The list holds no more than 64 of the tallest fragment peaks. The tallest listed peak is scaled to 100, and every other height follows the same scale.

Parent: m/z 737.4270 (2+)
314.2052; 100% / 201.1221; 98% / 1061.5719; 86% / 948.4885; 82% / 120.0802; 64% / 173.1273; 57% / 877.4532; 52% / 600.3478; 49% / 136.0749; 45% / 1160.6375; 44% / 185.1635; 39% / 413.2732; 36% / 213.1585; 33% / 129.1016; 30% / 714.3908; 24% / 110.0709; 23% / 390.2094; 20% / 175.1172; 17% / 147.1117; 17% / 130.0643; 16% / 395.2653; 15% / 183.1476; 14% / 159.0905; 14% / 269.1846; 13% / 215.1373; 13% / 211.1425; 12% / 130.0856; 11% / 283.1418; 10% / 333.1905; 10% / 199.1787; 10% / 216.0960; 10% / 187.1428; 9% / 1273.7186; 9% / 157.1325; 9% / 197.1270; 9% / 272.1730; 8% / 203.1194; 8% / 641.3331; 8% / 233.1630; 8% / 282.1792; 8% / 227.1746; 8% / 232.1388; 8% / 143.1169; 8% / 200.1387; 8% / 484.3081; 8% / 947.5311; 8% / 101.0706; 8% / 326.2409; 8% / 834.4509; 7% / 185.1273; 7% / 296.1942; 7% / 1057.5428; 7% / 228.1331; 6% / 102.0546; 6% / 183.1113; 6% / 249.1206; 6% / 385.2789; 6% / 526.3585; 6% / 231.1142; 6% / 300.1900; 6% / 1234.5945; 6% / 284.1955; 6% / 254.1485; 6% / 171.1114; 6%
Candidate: SLIVLAYNPLGWK, secure, 99%
Elemental formula: C72H112N16O17
Precursor error: +0.2 ppm
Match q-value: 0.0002
Order not shown by the fragments: S1-L2, P9-L10
Marked peaks: {"y1-H2O": 129.1016, "y1-NH3": 130.0856, "imm. Y": 136.0749, "int. LG-CO": 143.1169, "y1": 147.1117, "int. LA-CO": 157.1325, "imm. W": 159.0905, "int. LG": 171.1114, "a2": 173.1273, "b2-H2O": 183.1113, "int. PL-CO": 183.1476, "int. LA": 185.1273, "int. IV-CO": 185.1635, "int. LI-CO": 199.1787, "b2": 201.1221, "int. PL": 211.1425, "int. IV": 213.1585, "int. LI": 227.1746, "int. VLA": 284.1955, "b3-H2O": 296.1942, "b3": 314.2052, "int. LIV": 326.2409, "y2": 333.1905, "a4": 385.2789, "y3": 390.2094, "b4-H2O": 395.2653, "b4": 413.2732, "b5": 526.3585, "y5": 600.3478, "y6": 714.3908, "y7": 877.4532, "y8": 948.4885, "y9": 1061.5719, "y10": 1160.6375, "y11": 1273.7186}

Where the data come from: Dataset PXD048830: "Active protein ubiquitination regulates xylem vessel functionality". Derived from Arabidopsis thaliana. The protease used was trypsin. The mass spectrometer used was Q Exactive Plus, with HCD as the fragmentation method.